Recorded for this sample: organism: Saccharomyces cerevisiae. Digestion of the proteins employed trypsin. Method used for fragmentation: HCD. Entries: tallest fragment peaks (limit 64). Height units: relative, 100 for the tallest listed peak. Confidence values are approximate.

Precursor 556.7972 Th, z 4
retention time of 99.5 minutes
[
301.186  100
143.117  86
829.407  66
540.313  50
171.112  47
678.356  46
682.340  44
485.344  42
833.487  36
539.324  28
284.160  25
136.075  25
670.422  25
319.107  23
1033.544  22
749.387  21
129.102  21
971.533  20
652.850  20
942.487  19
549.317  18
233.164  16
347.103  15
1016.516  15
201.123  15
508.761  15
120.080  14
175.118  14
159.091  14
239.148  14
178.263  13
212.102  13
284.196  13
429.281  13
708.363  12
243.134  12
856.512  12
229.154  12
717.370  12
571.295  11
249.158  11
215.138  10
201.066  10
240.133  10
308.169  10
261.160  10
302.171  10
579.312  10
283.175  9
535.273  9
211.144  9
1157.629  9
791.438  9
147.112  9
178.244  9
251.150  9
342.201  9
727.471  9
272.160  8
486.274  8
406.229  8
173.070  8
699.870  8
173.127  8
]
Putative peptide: LHGLQELEFWDEEIPIKK, 0.99
Mass error: +1.0 ppm | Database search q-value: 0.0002 | Stretches of unproven order: L1-H2, L4-Q5, E13-I14, P15-K17
Peak labels:
678.356,b6
485.344,y4
129.102,y1-H2O
971.533,y8
652.850,y10^2
549.317,b5
120.080,imm(F)
159.091,imm(W)
708.363,y11-H2O^2
856.512,y7
717.370,y11^2
308.169,b3
579.312,y9^2
1157.629,y9
791.438,b7
147.112,y1
251.150,b2
727.471,y6
486.274,y8^2